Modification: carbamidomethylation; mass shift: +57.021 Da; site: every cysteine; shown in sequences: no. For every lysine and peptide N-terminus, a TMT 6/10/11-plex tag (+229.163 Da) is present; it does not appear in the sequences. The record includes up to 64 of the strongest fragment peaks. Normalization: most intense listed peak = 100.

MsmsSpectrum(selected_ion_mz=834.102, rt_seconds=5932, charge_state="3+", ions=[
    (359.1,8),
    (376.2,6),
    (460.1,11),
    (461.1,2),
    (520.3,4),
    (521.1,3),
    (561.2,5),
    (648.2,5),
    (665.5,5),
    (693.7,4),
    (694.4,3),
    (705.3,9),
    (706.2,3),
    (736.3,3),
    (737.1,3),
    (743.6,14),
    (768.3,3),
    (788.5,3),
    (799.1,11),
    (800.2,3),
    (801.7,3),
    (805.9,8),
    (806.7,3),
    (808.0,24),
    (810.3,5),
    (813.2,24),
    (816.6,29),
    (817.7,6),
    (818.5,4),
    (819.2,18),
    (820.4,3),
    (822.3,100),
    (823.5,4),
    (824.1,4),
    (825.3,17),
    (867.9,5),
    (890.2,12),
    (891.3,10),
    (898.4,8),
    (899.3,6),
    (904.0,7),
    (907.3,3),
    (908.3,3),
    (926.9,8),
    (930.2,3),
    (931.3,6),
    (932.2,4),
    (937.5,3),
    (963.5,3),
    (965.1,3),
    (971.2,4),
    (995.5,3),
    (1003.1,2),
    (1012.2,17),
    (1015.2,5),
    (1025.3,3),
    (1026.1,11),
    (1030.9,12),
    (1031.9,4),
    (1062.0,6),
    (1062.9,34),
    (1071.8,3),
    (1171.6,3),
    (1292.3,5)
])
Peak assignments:
359.1 → y3
460.1 → y4
461.1 → y4 M+1
561.2 → y5
648.2 → y6
705.3 → y7
743.6 → b12(2+)
805.9 → y15(2+)
808.0 → b13-H2O(2+)
816.6 → b13(2+)
819.2 → b5
820.4 → b5 M+1
890.2 → b6
898.4 → b14(2+) or y17(2+)
926.9 → b15(2+)
1012.2 → b17-H2O(2+)
1062.9 → y20(2+) or b18-H2O(2+)
1171.6 → y11
Likeliest peptide: FSELLAPQDVGVFYGSTTPSR
ID confidence: 0.99
Modified residues: only the fixed ones
Formula: C111[13C]4H175N26[15N]O35
Backbone bonds with an ion: 10 of 20
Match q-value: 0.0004
Protein match: Period circadian protein homolog 1 (Per1, O35973)
Protein positions: 254-274

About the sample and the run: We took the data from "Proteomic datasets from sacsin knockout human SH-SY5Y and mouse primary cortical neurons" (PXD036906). Sample source (organism): Mus musculus. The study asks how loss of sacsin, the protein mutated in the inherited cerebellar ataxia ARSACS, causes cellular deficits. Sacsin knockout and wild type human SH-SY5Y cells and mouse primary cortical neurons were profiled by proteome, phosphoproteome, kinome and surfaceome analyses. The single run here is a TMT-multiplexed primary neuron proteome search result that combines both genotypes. The sample was digested using trypsin. The fragmentation method was CID. Expect fragment mass errors of up to 0.5 m/z.